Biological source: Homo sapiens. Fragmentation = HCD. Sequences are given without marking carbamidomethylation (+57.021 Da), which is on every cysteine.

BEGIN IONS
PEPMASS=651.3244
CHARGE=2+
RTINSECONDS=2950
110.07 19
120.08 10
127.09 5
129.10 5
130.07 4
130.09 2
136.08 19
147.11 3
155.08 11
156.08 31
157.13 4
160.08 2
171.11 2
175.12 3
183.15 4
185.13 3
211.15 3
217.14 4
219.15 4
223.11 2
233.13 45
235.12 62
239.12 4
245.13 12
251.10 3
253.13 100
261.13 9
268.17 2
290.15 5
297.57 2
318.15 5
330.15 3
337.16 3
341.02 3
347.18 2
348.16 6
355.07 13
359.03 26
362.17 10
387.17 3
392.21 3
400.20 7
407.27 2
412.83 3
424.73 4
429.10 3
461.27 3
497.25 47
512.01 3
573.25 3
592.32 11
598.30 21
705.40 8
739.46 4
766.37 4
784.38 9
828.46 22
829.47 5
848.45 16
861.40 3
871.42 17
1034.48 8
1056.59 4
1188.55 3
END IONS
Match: IGPYSWTPFPH
P(correct): 99%
Calculated monoisotopic mass: 1300.6241 Da
Precursor error: +7.8 ppm
Share of listed intensity explained: 70%
Protein: Protein N-terminal asparagine amidohydrolase (NTAN1, Q96AB6)
Position in protein: 227-237
Taxon: Homo sapiens
Order not shown by the fragments: none
Peak assignments: {"156.08": "y1", "253.13": "y2", "400.20": "y3", "497.25": "y4", "598.30": "y5", "784.38": "y6", "871.42": "y7", "1034.48": "y8", "1188.55": "y10", "171.11": "b2", "268.17": "b3", "235.12": "y2-H2O", "766.37": "y6-H2O", "127.09": "int(GP-CO)", "155.08": "int(GP)", "217.14": "int(PF-CO)", "223.11": "int(YS-CO)", "233.13": "int(PY-CO)", "245.13": "int(PF)", "251.10": "int(YS)", "261.13": "int(PY)", "318.15": "int(GPY)", "330.15": "int(PYS-H2O)", "348.16": "int(PYS)", "110.07": "immonium H", "120.08": "immonium F", "136.08": "immonium Y"}